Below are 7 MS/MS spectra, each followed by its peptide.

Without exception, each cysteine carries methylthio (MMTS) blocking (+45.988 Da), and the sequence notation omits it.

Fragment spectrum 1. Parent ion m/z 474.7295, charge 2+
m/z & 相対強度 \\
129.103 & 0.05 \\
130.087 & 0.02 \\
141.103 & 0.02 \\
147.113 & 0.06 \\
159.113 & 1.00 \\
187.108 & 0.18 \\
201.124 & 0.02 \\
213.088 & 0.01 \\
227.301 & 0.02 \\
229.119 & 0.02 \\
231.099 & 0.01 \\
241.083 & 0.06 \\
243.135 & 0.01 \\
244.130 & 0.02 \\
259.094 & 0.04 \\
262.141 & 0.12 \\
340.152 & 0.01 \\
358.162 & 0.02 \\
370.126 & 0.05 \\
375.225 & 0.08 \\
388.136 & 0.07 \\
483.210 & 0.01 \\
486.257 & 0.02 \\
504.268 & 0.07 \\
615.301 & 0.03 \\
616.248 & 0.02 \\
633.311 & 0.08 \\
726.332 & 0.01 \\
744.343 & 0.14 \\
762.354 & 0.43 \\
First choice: SVEEELDK (99%)
Assigned peaks: y1-H2O 129.103, y1-NH3 130.087, y1 147.113, a2 159.113, b2 187.108, internal VE-CO 201.124, internal VE 229.119, internal EE-CO 231.099, internal EE-H2O 241.083, internal EL 243.135, y2-H2O 244.130, internal EE 259.094, y2 262.141, internal VEE-H2O 340.152, internal VEE 358.162, internal EEE-H2O 370.126, y3 375.225, internal EEE 388.136, y4-H2O 486.257, y4 504.268, y5-H2O 615.301, y5 633.311, y6-H2O 744.343, y6 762.354

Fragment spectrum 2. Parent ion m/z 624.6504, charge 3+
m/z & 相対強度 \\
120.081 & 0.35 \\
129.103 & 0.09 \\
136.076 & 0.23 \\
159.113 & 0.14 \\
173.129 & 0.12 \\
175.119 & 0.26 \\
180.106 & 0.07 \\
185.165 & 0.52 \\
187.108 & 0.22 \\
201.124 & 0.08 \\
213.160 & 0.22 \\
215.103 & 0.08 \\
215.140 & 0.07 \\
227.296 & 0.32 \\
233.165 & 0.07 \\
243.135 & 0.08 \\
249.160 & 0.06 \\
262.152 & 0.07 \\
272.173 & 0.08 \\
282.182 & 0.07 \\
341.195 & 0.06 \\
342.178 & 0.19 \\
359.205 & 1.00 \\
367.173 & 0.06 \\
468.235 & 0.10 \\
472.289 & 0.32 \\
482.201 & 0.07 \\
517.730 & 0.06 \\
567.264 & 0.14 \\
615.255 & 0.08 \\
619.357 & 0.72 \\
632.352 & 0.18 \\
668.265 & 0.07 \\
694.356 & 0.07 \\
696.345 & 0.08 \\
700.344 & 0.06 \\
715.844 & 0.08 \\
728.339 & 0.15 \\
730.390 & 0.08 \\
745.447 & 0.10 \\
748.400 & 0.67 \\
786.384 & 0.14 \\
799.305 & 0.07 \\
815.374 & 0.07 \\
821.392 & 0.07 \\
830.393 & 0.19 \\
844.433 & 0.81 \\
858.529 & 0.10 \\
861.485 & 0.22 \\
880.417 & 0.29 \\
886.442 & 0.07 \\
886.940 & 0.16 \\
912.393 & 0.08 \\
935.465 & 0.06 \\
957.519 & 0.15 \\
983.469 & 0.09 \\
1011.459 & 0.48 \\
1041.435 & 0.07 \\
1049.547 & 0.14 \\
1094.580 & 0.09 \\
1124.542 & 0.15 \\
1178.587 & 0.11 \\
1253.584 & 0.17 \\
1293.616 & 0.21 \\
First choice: VLATGHDEGMLEFIPSR (99%)
Assigned peaks: imm F 120.081, y1 175.119, y3²⁺ 180.106, a2 185.165, b2 213.160, internal LE-CO 215.140, internal LE 243.135, y2 262.152, y3-H2O 341.195, y3-NH3 342.178, y3 359.205, internal ATGH 367.173, y4 472.289, y5 619.357, b7 694.356, y12²⁺ 715.844, y6-H2O 730.390, y6 748.400, y15-H2O²⁺ 821.392, y15²⁺ 830.393, y7 861.485, b9 880.417, y16²⁺ 886.940, a10 983.469, b10 1011.459, y9 1049.547, b11 1124.542, y10 1178.587, b12 1253.584, y11 1293.616

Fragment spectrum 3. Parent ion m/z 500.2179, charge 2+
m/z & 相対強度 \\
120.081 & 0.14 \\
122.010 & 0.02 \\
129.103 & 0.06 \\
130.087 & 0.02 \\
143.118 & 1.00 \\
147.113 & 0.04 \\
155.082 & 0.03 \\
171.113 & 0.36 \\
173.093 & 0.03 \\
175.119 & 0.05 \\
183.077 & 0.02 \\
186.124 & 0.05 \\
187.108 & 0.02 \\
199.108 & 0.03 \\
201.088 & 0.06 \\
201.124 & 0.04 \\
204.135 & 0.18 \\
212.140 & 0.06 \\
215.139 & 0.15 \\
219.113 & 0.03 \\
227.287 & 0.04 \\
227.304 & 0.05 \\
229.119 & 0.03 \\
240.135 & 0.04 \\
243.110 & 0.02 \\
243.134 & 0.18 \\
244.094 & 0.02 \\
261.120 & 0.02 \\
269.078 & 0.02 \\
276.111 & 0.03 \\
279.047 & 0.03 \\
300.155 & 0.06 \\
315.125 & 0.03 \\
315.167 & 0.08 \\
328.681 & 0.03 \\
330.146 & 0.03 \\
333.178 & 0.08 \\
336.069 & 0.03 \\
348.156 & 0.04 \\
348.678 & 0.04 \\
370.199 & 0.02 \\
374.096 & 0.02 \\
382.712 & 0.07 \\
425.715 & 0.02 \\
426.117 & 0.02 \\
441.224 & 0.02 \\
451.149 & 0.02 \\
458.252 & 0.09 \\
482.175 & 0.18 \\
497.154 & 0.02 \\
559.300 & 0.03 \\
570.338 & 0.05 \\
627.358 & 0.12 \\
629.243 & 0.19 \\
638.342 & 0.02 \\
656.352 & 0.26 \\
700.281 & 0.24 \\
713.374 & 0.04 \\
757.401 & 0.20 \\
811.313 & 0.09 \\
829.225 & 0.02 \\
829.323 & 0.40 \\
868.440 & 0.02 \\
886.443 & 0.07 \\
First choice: AVEAFCEGK (99%)
Assigned peaks: imm F 120.081, y1-H2O 129.103, y1-NH3 130.087, a2 143.118, y1 147.113, b2 171.113, internal EA-CO 173.093, internal EA-H2O 183.077, y2-H2O 186.124, y2-NH3 187.108, internal EA 201.088, internal VE-CO 201.124, y2 204.135, internal AF 219.113, internal VE 229.119, internal CE 279.047, b3 300.155, y5²⁺ 315.125, y3-H2O 315.167, internal EAF-H2O 330.146, y3 333.178, internal CEG 336.069, internal EAF 348.156, internal FCE 426.117, y4 482.175, internal EAFC 497.154, y5 629.243, y6 700.281, y7-H2O 811.313, y7 829.323

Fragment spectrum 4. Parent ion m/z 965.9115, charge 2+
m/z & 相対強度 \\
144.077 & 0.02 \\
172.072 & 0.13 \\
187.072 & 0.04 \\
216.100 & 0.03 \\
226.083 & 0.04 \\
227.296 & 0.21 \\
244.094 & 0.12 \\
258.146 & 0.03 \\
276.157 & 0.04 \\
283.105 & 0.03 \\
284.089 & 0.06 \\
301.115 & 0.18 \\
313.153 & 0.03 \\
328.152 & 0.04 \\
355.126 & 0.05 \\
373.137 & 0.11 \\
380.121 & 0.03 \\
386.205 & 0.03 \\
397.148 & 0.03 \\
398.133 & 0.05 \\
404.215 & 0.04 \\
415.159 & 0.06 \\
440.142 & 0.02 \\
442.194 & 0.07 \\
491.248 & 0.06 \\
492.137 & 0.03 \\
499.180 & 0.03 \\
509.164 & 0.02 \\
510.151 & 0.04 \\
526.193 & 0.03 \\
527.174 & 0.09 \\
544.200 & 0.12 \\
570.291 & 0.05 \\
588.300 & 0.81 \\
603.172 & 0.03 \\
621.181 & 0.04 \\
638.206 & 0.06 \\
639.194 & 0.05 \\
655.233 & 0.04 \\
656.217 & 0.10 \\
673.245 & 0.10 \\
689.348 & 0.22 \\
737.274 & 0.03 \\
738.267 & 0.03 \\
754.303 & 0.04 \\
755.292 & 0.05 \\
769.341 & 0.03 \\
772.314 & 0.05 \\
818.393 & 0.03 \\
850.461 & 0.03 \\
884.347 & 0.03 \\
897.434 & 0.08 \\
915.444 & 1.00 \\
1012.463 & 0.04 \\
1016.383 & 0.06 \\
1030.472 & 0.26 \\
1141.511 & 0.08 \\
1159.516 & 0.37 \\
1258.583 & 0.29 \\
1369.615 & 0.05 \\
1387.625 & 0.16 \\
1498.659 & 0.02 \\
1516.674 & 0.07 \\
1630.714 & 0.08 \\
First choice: NGENEEVEDPETPSQEK (99%)
Assigned peaks: a2 144.077, b2 172.072, internal GE 187.072, internal SQ 216.100, internal EN-H2O 226.083, internal EN 244.094, y2-H2O 258.146, y2 276.157, b3-H2O 283.105, b3-NH3 284.089, b3 301.115, internal PSQ 313.153, internal PET 328.152, internal ENE-H2O 355.126, internal ENE 373.137, y3-H2O 386.205, b4-H2O 397.148, b4-NH3 398.133, y3 404.215, b4 415.159, internal PSQE 442.194, y4 491.248, b5-H2O 526.193, b5-NH3 527.174, b5 544.200, y5-H2O 570.291, y5 588.300, b6-H2O 655.233, b6-NH3 656.217, b6 673.245, y6 689.348, b7-H2O 754.303, b7-NH3 755.292, b7 772.314, y7 818.393, y8-H2O 897.434, y8 915.444, y9-H2O 1012.463, b9 1016.383, y9 1030.472, y10-H2O 1141.511, y10 1159.516, y11 1258.583, y12-H2O 1369.615, y12 1387.625, y13-H2O 1498.659, y13 1516.674, y14 1630.714

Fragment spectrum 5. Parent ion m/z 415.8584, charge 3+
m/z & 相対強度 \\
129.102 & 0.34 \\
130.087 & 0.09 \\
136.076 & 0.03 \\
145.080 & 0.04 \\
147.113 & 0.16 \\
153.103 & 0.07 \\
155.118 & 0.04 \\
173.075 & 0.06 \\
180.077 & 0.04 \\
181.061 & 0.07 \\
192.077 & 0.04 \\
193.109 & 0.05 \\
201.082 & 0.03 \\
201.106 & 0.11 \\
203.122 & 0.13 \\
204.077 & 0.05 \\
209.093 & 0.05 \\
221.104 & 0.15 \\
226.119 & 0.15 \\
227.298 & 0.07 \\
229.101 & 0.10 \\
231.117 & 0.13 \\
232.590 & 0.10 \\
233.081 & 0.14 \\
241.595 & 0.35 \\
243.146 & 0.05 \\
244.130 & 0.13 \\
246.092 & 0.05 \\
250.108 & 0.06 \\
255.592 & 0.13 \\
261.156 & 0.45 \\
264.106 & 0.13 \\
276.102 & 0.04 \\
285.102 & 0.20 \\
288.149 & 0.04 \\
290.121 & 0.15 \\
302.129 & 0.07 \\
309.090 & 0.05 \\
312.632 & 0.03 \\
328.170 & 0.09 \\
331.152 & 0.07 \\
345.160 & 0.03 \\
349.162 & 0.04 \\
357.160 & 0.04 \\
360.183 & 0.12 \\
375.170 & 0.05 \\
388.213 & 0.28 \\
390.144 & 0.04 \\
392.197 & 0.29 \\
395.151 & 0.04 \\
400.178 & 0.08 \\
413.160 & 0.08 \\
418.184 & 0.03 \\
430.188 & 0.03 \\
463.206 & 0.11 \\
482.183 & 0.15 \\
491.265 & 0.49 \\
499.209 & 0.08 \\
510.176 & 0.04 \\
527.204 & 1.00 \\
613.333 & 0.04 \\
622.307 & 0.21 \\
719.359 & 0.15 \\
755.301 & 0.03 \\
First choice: HM[Oxidation]QNPMVMNK (90%)
Assigned peaks: y1-H2O 129.102, y1-NH3 130.087, y1 147.113, internal PM-CO 201.106, internal MV-CO 203.122, b2-CH4SO 221.104, internal PM 229.101, internal MV 231.117, y2-H2O 243.146, y2-NH3 244.130, internal MN 246.092, b4-NH3²⁺ 255.592, y2 261.156, b4²⁺ 264.106, internal M[Oxidation]Q 276.102, b2 285.102, b5²⁺ 312.632, internal PMV 328.170, internal VMN 345.160, b3-CH4SO 349.162, y6²⁺ 360.183, y3-NH3 375.170, internal M[Oxidation]QN 390.144, y3 392.197, b3-H2O 395.151, b3 413.160, b4-CH4SO 463.206, y4 491.265, a4 499.209, b4-NH3 510.176, b4 527.204, y5 622.307, y6 719.359, b6 755.301

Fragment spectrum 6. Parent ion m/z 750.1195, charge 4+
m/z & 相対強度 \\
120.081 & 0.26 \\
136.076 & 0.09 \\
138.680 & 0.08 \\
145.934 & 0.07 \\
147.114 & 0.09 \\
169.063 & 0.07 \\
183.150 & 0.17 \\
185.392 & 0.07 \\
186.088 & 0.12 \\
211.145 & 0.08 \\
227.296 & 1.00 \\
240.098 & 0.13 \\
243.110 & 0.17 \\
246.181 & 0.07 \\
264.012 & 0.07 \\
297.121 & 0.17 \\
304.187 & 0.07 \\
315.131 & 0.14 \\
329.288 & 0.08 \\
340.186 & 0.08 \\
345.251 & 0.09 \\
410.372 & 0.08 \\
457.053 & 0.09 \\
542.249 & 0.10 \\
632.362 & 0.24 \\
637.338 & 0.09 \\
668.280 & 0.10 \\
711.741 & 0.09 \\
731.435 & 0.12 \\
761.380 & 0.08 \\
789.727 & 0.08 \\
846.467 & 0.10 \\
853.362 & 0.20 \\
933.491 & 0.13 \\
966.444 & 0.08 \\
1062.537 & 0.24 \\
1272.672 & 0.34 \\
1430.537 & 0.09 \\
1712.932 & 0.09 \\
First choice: EGQILCYIEQLGGQFPIESDVTGEVVK (90%)
Assigned peaks: imm F 120.081, imm Y 136.076, y1 147.114, b2-H2O 169.063, internal PI-CO 183.150, internal GQ 186.088, internal PI 211.145, internal GGQ 243.110, y2 246.181, b3-H2O 297.121, b3 315.131, internal PIE 340.186, y3 345.251, internal PIESD 542.249, y6 632.362, y7 731.435, y8 846.467, b7 853.362, y9 933.491, b8 966.444, y10 1062.537, y12 1272.672

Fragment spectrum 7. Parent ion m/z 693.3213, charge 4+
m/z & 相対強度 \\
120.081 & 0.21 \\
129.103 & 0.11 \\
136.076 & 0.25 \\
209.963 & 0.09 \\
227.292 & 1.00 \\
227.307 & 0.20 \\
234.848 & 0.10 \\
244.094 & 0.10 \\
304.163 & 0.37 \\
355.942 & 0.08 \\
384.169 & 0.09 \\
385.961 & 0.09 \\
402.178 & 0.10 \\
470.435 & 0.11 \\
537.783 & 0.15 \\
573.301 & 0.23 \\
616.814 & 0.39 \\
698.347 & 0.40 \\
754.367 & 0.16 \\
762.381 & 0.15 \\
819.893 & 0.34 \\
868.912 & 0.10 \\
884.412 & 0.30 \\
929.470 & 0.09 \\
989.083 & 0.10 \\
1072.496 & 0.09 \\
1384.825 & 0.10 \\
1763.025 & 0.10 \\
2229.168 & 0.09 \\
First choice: WSQIIDEMEDQYSAVISAERDER (90%)
Assigned peaks: imm Y 136.076, internal DQ 244.094, y2 304.163, b3-H2O 384.169, b3 402.178, y9²⁺ 537.783, y10²⁺ 573.301, y11²⁺ 616.814, y12²⁺ 698.347, y13²⁺ 762.381, y14²⁺ 819.893, y15²⁺ 884.412

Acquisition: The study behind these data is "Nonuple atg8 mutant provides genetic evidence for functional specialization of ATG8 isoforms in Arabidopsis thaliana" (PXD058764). The sample under study is from Arabidopsis thaliana. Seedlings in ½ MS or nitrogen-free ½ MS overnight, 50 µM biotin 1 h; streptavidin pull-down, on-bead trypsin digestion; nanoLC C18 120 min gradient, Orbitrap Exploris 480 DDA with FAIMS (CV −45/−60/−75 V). Sample details: strain: Col-0; material: seedlings, 7-day-old; extract: streptavidin pull-down of biotinylated proteins, on-bead trypsin digest. The enzyme used for digestion was trypsin. Precursors were fragmented using HCD; instrument: Orbitrap Exploris 480.